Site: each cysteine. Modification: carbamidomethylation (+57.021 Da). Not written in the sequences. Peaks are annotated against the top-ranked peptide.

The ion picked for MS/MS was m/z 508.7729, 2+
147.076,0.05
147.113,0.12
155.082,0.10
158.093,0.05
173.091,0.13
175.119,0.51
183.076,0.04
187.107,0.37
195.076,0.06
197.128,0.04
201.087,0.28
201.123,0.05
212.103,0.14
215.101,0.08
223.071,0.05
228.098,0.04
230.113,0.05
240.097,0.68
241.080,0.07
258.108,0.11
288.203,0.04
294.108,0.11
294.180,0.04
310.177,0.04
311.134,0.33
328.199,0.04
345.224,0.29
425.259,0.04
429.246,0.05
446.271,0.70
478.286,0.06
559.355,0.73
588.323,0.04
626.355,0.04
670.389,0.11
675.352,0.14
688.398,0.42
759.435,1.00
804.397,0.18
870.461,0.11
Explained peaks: 759.44 is y7; 559.36 is y5; 446.27 is y4; 240.10 is b2-H2O; 175.12 is y1; 688.40 is y6; 311.13 is b3-H2O; 345.22 is y3; 201.09 is internal AE; 173.09 is internal AE-CO; 258.11 is b2; 870.46 is y8-NH3; 670.39 is y6-H2O; 241.08 is b2-NH3; 158.09 is y1-NH3; 429.25 is y4-NH3; 230.11 is a2; 288.20 is y2; 328.20 is y3-NH3; 183.08 is internal AE-H2O
Leading candidate: EQAELTGLR
Estimated confidence: 99%
Alternative assignments: none found
PTMs: none
Elemental formula: C42H73N13O16
Calculated monoisotopic mass: 1015.5298 Da
Intensity explained: 76%
Backbone bonds with an ion: 7 of 8
Protein match: Serine/threonine-protein phosphatase PGAM5, mitochondrial (PGAM5, Q96HS1)
Position in protein: 126-134
Organism: Homo sapiens
Precursor neutral mass: 1015.531 Da
Probable co-eluting peptide: DVESYIHR, 2+, precursor 509.75. Ions: 215.10 is b2; 425.26 is y3; 588.32 is y4; 675.35 is y5; 804.40 is y6

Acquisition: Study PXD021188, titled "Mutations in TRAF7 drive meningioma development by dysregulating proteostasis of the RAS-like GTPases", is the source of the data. The sample material stems from Homo sapiens. Sample details: material: primary meningeal cells; extract: tryptic digest, total proteome. Peptides were produced with trypsin as the protease. Measurements were performed with Q Exactive HF as the instrument.